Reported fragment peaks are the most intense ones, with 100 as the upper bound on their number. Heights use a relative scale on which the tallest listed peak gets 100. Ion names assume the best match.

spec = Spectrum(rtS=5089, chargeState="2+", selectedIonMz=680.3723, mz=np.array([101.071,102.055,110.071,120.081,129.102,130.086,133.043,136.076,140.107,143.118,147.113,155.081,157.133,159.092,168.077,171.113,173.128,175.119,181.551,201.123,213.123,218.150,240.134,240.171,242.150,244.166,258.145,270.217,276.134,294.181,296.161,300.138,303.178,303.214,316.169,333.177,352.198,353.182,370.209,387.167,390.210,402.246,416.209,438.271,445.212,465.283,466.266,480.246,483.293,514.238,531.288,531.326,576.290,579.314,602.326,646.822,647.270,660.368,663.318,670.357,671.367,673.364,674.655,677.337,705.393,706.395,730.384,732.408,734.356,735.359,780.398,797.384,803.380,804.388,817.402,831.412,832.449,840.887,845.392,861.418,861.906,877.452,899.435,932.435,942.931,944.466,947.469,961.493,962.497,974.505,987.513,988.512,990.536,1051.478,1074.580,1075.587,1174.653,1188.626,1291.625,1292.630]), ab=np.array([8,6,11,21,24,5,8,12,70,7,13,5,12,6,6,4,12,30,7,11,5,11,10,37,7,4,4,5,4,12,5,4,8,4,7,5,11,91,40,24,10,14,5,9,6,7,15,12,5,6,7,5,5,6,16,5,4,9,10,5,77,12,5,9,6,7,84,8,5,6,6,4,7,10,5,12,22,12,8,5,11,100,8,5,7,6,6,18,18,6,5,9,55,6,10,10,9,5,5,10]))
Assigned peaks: 175.119 [y1+]; 303.178 [y2+]; 402.246 [y3+]; 531.288 [y4+]; 602.326 [y5+]; 673.364 [y6+]; 730.384 [y7+]; 877.452 [y8+]; 990.536 [y9+]; 1174.653 [y10+]; 370.209 [b3+]; 483.293 [b4+]; 579.314 [y10-NH3++]; 168.077 [b2-H2O+]; 352.198 [b3-H2O+]; 353.182 [b3-NH3+]; 465.283 [b4-H2O+]; 466.266 [b4-NH3+]; 670.357 [b6-NH3+]; 101.071 [a1+]; 671.367 [parent-H2O++]; 242.150 [GK[Propionyl] internal]; 276.134 [FGA internal]; 102.055 [imm. E]; 120.081 [imm. F]
Call: QGK[Propionyl]LFGAAEVQR [90%]
Molecular formula: C60H98N18O18
Precursor error: -0.4 ppm
Intensity explained: 47%
Backbone bonds with an ion: 10 of 11
Organism: Homo sapiens
Order not fixed by the main ion series: Q1-G2

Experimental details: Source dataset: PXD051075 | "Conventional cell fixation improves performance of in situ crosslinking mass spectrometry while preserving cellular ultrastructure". The study's record names Escherichia coli and Homo sapiens. Live, formaldehyde-fixed or fixed+permeabilized A549 cells labeled with 1 mM NHS ester for 30 min, Tris-quenched, formaldehyde reversed by boiling, SP3 cleanup, trypsin digest, C18 ZipTip; nanoLC C18 50 cm, Orbitrap Eclipse DDA stepped HCD. Sample conditions: strain: A549; material: cells; treatment: 4% formaldehyde fixation; dose: 1 mM labeling reagent; time: 30 min labeling; medium: Ham's F-12K with 10% FBS. Proteolysis was carried out with trypsin. Acquisition details: instrument Orbitrap Eclipse, fragmentation HCD.